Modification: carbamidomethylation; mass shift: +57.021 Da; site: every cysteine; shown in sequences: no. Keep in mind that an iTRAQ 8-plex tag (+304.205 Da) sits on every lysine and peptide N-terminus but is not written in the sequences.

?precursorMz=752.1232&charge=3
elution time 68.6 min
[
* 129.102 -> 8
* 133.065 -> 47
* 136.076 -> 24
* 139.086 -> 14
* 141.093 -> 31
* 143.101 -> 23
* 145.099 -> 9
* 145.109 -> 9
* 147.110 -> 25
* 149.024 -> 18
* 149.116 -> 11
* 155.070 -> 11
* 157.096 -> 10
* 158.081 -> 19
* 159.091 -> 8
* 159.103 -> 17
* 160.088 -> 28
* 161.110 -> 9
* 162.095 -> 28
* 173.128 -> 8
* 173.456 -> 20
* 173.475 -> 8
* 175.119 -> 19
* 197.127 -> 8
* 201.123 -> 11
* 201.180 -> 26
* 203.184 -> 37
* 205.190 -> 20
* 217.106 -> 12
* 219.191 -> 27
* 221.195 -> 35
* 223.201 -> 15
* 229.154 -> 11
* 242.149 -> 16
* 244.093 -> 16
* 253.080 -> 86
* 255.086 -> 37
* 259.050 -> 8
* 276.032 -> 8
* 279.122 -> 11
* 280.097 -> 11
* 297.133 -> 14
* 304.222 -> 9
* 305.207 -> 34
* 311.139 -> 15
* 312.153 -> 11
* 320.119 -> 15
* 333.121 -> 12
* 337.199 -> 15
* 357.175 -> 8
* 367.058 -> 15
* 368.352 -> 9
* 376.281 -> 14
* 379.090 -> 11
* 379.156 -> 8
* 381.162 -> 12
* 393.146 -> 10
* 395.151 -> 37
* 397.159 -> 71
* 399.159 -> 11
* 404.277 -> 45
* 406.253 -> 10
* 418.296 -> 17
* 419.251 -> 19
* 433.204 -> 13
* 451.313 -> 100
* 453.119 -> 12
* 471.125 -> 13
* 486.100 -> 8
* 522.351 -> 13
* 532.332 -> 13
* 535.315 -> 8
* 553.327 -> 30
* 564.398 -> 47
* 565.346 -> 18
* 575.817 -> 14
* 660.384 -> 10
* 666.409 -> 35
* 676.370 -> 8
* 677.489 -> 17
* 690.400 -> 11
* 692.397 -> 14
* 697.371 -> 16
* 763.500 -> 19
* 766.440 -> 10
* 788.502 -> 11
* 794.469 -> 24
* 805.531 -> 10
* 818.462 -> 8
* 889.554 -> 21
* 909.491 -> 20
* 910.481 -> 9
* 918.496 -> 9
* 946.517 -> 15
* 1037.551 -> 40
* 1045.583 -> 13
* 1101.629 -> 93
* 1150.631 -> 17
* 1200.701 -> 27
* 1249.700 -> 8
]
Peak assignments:
y1	451.31
y2	564.40
y3	677.49
y4	805.53
b1	406.25
b2	553.33
b3	666.41
b4	794.47
b5	909.49
b6	1037.55
b7	1150.63
b8	1249.70
y4-NH3	788.50
b2-H2O	535.32
Interpretation: TFIQDQLVSLQILK (prob. 99%)
Chemical formula: C90[13C]14H176N24[15N]2O28
Mass error: -3.5 ppm
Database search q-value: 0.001
Measured neutral mass: 2253.348 Da
Order not fixed by the main ion series: S9-L10

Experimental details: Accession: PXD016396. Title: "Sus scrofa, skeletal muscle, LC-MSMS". The sample was prepared from Sus scrofa domesticus. Conditions of this sample: run type: fraction series; strain: Duroc x Landrace x Large White crossbred; material: longissimus dorsi skeletal muscle; multiplexed diets: control (1.31% lysine), lysine deficiency (0.83% lysine), lysine rescue, pooled reference; fraction: 12. Protease used: trypsin. The mass spectrometer used was Orbitrap Fusion, with HCD as the fragmentation method.